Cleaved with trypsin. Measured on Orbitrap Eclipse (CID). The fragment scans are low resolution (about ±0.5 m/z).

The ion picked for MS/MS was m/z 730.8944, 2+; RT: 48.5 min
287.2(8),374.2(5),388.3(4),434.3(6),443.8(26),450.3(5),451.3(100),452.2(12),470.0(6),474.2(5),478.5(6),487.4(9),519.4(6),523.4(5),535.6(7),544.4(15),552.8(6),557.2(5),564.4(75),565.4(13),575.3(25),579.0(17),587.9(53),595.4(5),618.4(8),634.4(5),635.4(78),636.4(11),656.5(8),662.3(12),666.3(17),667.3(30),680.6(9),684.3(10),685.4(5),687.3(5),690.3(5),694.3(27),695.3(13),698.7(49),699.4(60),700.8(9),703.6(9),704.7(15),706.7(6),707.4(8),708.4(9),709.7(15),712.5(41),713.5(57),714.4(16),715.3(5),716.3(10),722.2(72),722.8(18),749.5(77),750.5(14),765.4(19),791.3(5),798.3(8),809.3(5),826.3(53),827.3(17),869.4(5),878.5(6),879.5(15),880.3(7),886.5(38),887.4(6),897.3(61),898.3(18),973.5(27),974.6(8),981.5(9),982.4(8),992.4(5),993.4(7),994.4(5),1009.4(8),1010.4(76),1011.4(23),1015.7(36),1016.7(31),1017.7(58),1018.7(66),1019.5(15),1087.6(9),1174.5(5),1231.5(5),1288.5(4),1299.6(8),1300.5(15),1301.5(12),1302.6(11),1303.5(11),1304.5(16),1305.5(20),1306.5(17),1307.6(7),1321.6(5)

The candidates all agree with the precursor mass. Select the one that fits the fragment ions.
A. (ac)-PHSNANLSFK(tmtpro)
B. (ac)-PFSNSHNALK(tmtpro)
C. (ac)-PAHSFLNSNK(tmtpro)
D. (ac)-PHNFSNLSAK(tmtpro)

B, sequence (ac)-PFSNSHNALK(tmtpro).

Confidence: 99%
Peak assignments: 287.2 (b2); 374.2 (b3); 434.3 (y1-NH3); 443.8 (y5²⁺); 451.3 (y1); 452.2 (y1 M+1); 487.4 (y6²⁺); 544.4 (y7²⁺); 557.2 (b5-H2O); 564.4 (y2); 565.4 (y2 M+1); 575.3 (b5); 587.9 (y8²⁺); 618.4 (y3-NH3); 635.4 (y3); 636.4 (y3 M+1); 684.3 (a6); 694.3 (b6-H2O); 722.2 (prec-H2O²⁺); 749.5 (y4); 750.5 (y4 M+1); 798.3 (a7); 809.3 (b7-NH3); 826.3 (b7); 827.3 (b7 M+1); 886.5 (y5); 887.4 (y5 M+1); 897.3 (b8); 898.3 (b8 M+1); 973.5 (y6); 974.6 (y6 M+1); 992.4 (b9-H2O); 993.4 (b9-NH3); 994.4 (b9-NH3 M+1); 1010.4 (b9); 1011.4 (b9 M+1); 1087.6 (y7); 1174.5 (y8)